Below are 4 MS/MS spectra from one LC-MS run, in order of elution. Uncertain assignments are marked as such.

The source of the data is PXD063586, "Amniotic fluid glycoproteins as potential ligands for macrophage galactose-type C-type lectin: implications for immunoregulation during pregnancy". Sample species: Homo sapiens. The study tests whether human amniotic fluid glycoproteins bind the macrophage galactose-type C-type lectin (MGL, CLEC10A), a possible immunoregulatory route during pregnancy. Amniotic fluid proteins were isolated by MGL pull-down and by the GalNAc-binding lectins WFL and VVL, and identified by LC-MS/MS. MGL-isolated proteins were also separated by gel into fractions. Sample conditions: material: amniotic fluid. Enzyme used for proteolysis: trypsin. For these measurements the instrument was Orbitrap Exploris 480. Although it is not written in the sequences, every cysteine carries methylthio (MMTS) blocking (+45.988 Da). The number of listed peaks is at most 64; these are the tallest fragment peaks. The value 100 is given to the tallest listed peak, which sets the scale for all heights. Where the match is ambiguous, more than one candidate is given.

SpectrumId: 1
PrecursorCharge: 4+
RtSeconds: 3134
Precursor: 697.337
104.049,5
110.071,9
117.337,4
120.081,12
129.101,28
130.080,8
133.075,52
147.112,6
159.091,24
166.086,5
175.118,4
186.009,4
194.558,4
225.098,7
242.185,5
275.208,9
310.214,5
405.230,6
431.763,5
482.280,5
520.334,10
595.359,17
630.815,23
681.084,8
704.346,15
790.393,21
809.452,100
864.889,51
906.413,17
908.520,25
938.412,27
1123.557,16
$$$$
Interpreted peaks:
y1	147.112
y2	275.208
y9	1123.557
y10++	630.815
y11++	704.346
y13++	790.393
y14++	864.889
y15++	938.412
b5	595.359
b7	809.452
b7++	405.230
b8	908.520
y1-H2O	129.101
y15-CH4SO++	906.413
int(LK)	242.185
imm H	110.071
imm F	120.081
Top hit: LVRPEVDVM[+15.9949]CTAFHDNEETFLKK isolated at M+3
Reliability: 90%
Formula: C121H191N31O38S3 | Monoisotopic mass: 2782.3128 Da | Matched intensity: 72%

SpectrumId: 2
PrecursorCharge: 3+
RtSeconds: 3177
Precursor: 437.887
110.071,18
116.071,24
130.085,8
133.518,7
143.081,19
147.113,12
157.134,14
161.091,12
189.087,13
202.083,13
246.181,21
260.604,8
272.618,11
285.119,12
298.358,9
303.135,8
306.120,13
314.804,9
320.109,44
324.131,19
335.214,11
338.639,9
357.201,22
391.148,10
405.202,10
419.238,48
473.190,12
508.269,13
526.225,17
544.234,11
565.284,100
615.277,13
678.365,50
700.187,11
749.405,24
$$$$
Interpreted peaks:
y1	147.113
y2	246.181
y5	565.284
y6	678.365
y7	749.405
b2	189.087
y1-NH3	130.085
b7-H2O	544.234
b8-H2O	615.277
a2	161.091
int(AA)	143.081
int(SGG)	202.083
int(LGC)	320.109
int(ALGC)	391.148
Top hit: STSGGTAALGCLVK isolated at M+1
Reliability: 99%
Formula: C53H95N15O19S2 | Monoisotopic mass: 1309.6370 Da | Matched intensity: 53%

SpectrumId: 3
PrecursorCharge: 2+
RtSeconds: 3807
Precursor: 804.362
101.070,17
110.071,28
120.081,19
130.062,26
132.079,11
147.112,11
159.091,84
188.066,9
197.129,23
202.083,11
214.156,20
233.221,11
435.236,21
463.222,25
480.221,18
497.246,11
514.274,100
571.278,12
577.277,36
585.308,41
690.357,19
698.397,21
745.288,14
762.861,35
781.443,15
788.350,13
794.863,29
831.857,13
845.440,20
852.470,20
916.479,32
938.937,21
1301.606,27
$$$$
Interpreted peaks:
y5	514.274
y6	585.308
y7	698.397
y8	845.440
y9	916.479
y5-NH3	497.246
y9-CH4SO	852.470
b7-H2O	745.288
imm W	159.091
Top hit: Q[+0.9840]LGCGWAM[+15.9949]LAPGNAR
Reliability: 75%
Close rivals: QLGCGWAM[+15.9949]LAPGNAR isolated at M+1, 5%

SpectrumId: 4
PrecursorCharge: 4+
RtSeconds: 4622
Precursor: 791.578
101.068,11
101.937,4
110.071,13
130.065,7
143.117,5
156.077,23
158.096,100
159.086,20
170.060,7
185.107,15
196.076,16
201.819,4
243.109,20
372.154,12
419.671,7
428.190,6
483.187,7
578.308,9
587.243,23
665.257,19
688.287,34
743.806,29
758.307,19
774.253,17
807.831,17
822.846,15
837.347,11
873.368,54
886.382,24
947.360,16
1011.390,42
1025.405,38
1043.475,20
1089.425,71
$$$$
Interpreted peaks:
y1	156.077
y2	243.109
y3	372.154
y5	587.243
y6	688.287
y8	873.368
y10	1043.475
b8	1089.425
b11++	743.806
b13++	886.382
b15++	1025.405
y4-NH3	483.187
y8-H2O++	428.190
a1	185.107
imm H	110.071
Top hit: [+26.0157]-WNDDVCQRPYHWVCEAGLGQTSQESH
Reliability: 30%